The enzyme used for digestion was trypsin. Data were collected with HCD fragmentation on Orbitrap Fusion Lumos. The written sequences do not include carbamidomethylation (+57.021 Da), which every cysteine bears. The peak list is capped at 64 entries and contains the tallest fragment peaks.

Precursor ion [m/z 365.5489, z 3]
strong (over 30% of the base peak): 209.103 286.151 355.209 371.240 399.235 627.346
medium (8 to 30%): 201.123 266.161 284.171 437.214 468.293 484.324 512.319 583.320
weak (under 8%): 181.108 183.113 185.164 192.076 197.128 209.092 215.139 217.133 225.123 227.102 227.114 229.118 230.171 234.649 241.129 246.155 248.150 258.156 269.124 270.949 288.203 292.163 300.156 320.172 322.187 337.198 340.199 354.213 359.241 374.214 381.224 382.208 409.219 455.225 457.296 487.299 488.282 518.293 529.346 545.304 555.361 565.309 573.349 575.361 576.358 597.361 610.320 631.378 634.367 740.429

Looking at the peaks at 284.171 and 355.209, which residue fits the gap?
The observed gap, 71.038, agrees with the residue mass of alanine (A), 71.037.

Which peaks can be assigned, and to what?
284.171  y2 +HK
355.209  y3 +A
468.293  y4 +L
234.649  y4^2
583.320  y5 +D
292.163  y5^2
286.151  b2 +RE
399.235  b3 +L
512.319  b4 +L
627.346  b5 +D
740.429  b6 +L
266.161  y2-H2O
337.198  y3-H2O
565.309  y5-H2O
269.124  b2-NH3
381.224  b3-H2O
382.208  b3-NH3
248.150  b4-NH3^2
610.320  b5-NH3
258.156  a2
371.240  a3
484.324  a4
181.108  AH-CO internal
201.123  LD-CO internal
209.103  AH internal
229.118  LD internal
300.156  DLA internal
322.187  LAH internal
437.214  DLAH internal

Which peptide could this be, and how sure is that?
RELLDLAHK (prob. 99%)

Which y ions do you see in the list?
y2, y3, y4 and y5.